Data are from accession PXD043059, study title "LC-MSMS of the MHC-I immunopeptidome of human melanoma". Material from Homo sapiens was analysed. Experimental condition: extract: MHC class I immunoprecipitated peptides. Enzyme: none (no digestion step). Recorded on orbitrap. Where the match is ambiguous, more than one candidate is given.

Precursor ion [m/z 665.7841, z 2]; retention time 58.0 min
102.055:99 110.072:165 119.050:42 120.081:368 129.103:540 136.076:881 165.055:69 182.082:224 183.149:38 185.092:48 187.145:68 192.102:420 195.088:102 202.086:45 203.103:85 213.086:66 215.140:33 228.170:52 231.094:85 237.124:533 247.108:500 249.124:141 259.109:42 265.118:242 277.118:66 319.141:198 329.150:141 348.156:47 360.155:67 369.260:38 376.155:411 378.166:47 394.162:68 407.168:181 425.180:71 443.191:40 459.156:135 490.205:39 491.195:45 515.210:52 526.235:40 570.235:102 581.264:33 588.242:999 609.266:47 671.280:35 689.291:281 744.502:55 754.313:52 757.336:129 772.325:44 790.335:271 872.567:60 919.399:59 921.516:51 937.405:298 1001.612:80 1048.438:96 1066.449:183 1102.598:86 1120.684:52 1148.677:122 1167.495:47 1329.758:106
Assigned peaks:
m/z 102.055: imm(E)
m/z 110.072: imm(H)
m/z 120.081: imm(F)
m/z 136.076: imm(Y)
m/z 182.082: y1
m/z 185.092: int. PD-CO
m/z 195.088: int. GH
m/z 203.103: int. TT
m/z 213.086: int. PD
m/z 237.124: a2
m/z 247.108: b2-H2O
m/z 249.124: int. FT
m/z 259.109: int. EF-H2O
m/z 265.118: b2
m/z 277.118: int. EF
m/z 319.141: y2
m/z 360.155: int. TEF-H2O
m/z 378.166: int. TEF
m/z 394.162: b3
m/z 407.168: int. PDGH
m/z 570.235: y5-H2O
m/z 588.242: y5
m/z 671.280: y6-H2O
m/z 689.291: y6
m/z 772.325: y7-H2O
m/z 790.335: y7
m/z 919.399: y8-H2O
m/z 937.405: y8
m/z 1048.438: y9-H2O
m/z 1066.449: y9
m/z 1167.495: y10
Proposed sequence: YTEFTTPDGHY
Confidence: high
Molecular formula: C61H79N13O21; Explained intensity: 66%; Bond coverage: 8 of 10; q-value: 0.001; Protein match: Plasminogen activator inhibitor 1 (SERPINE1, P05121); Position in protein: 233-243; Neutral mass: 1329.554 Da; Order not fixed by the main ion series: P7-G9
Further peaks fit a co-eluting peptide: KVKKFLQEFY, 2+, precursor 665.38. Ions: b2 228.170, y2 329.150, b7 872.567, b8 1001.612, y8 1102.598, b9 1148.677